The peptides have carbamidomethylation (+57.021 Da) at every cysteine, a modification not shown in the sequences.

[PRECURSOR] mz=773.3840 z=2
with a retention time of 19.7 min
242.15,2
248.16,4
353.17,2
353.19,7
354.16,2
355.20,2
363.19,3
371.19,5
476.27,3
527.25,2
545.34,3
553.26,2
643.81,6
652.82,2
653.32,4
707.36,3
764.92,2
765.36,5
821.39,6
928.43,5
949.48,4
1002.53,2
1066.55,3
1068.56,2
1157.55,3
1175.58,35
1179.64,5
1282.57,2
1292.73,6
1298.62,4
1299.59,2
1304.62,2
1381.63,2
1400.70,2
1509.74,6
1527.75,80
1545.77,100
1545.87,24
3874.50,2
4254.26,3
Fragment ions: y2 +TK 248.16, y3 +D 363.19, y4 +I 476.27, y7 +SEE 821.39, y8 +K 949.48, y10 +PE 1175.58, y11 +E 1304.62, y11^2+ 652.82, b2 +QL 242.15, b3 +E 371.19, b11 1298.62, y11-H2O^2+ 643.81, y12-NH3 1400.70, b3-H2O 353.19, b3-NH3 354.16, b6-H2O 707.36, b12-H2O 1381.63, precursor 1545.77, int(PEK) 355.20
Putative IDs:
#1 QLEPEKSEEIDTK [confident, 99%]
PTMs: none | Chemical formula: C65H108N16O27 | Calculated mass: 1544.7570 Da | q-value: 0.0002 | Order not fixed by the main ion series: Q1-L2, P4-E5, S7-E9, T12-K13
Looks chimeric with: GPVIIYDKDNGVKK [z=2] - y5 545.34, y9 1066.55, y10 1179.64, y11 1292.73

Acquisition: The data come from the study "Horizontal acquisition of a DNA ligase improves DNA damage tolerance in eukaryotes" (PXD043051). The sample derives from Adineta vaga. Sample conditions: material: whole animal soluble protein extract. Peptides were generated by digestion with trypsin. The mass spectrometer was timsTOF Pro.